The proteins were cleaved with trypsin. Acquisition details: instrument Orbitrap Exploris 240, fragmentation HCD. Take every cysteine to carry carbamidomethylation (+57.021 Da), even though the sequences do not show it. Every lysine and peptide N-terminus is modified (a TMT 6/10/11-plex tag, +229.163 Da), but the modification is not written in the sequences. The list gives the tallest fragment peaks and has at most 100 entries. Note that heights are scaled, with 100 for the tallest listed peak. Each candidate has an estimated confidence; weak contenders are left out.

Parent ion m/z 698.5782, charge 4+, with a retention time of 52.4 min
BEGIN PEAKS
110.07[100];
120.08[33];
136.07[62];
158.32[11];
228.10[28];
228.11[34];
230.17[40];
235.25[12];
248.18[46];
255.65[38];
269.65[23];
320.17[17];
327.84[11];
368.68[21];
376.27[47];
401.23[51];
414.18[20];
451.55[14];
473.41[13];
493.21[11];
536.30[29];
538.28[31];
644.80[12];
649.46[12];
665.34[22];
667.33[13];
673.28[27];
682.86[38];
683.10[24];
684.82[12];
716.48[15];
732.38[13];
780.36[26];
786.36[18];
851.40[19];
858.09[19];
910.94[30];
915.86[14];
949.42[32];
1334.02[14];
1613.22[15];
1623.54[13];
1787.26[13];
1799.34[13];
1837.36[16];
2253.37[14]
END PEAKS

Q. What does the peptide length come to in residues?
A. It contains 19 residues.

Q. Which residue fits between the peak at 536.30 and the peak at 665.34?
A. The match is glutamate (E): gap 129.04, residue mass 129.04.

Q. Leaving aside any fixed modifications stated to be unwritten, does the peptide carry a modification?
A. None.

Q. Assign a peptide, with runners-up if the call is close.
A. GNHECASINRIYGFYDECK (prob. 0.99)

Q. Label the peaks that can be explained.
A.
- 376.27: y1
- 536.30: y2
- 665.34: y3
- 780.36: y4
- 401.23: b2
- 538.28: b3
- 269.65: b3++
- 667.33: b4
- 414.18: b5++
- 493.21: b7++
- 684.82: b10++
- 851.40: b13++
- 110.07: imm. H
- 120.08: imm. F
- 136.07: imm. Y
- 230.17: intact tag